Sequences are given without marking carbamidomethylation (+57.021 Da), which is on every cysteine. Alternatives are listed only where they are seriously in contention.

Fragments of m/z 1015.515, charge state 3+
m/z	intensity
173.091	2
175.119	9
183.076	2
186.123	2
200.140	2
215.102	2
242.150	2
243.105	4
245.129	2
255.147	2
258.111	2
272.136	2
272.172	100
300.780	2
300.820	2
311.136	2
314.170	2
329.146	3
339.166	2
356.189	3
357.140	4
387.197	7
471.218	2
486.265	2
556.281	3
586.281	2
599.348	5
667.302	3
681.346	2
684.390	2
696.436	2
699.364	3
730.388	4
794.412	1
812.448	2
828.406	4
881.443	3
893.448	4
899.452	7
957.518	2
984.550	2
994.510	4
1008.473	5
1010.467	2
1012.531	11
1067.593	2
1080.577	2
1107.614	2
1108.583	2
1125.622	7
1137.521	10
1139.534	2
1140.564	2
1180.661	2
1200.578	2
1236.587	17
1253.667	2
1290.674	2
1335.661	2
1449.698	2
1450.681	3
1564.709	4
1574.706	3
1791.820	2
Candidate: EAQKELEALIQNLDNVVEDYMLVDPR (high)
Modified residues: none | Chemical formula: C132H214N34O46S | Matched intensity: 73% | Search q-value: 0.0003 | Protein: Vigilin (Hdlbp, Q9Z1A6) | Protein positions: 785-810 | Organism: Rattus norvegicus | Order not shown by the fragments: E1-Q3, K4-E5, A8-L9, I10-Q11, N12-D14
Peaks accounted for: 272.172 = y2; 1236.587 = y10; 1012.531 = b9; 1137.521 = y9; 175.119 = y1; 387.197 = y3; 599.348 = y5; 1008.473 = y8; 994.510 = b9-H2O; 730.388 = y6; 893.448 = y7; 828.406 = b7; 699.364 = b6; 329.146 = b3; 356.189 = internal IQN; 242.150 = internal IQ; 1253.667 = b11; 1449.698 = y12; 255.147 = y2-NH3; 173.091 = a2; 1108.583 = b10-NH3; 586.281 = b5; 1335.661 = y11; 486.265 = y4; 183.076 = b2-H2O; 471.218 = internal QNLD; 215.102 = internal VD; 311.136 = b3-H2O; 314.170 = internal LEA; 245.129 = internal ML

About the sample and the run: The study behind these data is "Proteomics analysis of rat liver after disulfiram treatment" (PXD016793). The sample is from Rattus norvegicus. Proteolytic enzyme: trypsin. The instrument was Q Exactive, and the fragmentation method was HCD.